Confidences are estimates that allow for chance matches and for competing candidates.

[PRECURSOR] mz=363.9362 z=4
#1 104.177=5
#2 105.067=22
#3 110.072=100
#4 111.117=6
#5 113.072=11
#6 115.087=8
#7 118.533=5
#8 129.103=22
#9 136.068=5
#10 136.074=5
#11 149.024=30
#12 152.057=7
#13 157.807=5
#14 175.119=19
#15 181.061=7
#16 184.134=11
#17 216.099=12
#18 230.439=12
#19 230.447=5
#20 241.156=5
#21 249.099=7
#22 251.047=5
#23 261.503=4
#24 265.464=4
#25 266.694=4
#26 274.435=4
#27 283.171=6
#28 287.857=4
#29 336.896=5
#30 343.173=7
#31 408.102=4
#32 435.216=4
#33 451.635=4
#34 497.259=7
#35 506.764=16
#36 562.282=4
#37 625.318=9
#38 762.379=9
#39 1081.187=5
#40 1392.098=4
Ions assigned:
* 110.072 = imm H
* 175.119 = y1
* 506.764 = y8++
* 216.099 = b2
* 625.318 = y5
* 762.379 = y6
* 497.259 = y4
Candidate sequences:
#1 SQPQHLHQGQHR (firm)
Modified residues: none; Molecular formula: C60H93N25O18; Calculated monoisotopic mass: 1451.7130 Da; Taxon: Mus musculus; Residues the ladder does not order: S1-Q2, P3-Q4, H5-L6, G9-H11

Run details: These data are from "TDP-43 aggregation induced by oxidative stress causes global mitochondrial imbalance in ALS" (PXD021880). The sample derives from Mus musculus. Proteins were subjected to digestion with trypsin. Instrument used: Q Exactive HF. The software merged each recognised isotope cluster into one peak at charge 1.